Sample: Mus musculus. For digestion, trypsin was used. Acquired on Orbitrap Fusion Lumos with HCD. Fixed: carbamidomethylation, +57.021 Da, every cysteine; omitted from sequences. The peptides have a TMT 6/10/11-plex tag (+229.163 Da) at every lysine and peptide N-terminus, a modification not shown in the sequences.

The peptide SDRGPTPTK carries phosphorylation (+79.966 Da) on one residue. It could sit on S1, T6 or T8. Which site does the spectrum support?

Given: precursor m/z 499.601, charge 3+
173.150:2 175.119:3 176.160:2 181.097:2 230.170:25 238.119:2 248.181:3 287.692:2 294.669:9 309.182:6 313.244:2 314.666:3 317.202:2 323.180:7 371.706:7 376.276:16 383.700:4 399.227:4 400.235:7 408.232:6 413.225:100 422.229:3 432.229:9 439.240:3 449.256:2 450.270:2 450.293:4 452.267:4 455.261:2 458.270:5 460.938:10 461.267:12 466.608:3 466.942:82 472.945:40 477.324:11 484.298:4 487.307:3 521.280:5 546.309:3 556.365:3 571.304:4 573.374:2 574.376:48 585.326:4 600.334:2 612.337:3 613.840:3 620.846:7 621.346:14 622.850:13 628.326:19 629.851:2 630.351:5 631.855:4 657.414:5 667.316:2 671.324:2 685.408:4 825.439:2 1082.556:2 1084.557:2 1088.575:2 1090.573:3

The answer is T6, corresponding to SDRGPT[+79.9663]PTK. The evidence from y(3)++ at 287.692, y(2)+ at 477.324 and y(3)+ at 574.376 fits T6 and not T8. The assignment to T6 agrees with b(3)++ at 294.669, b(5)++ at 371.706 and b(2)+ at 432.229, while the assignment to S1 does not.

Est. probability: 99%
Identified fragments: 230.170 is cleaved tag | 287.692 is y(3)++ | 294.669 is b(3)++ | 314.666 is b(4)-NH3++ | 317.202 is b(1)+ | 323.180 is b(4)++ | 371.706 is b(5)++ | 376.276 is y(1)+ | 413.225 is b(6)-H3PO4++ | 432.229 is b(2)+ | 466.942 is p-H3PO4+++ | 477.324 is y(2)+ | 484.298 is y(7)-H3PO4++ | 556.365 is y(3)-H2O+ | 571.304 is b(3)-NH3+ | 574.376 is y(3)+ | 628.326 is b(4)-NH3+ | 657.414 is y(4)-H3PO4+ | 825.439 is b(6)-H3PO4+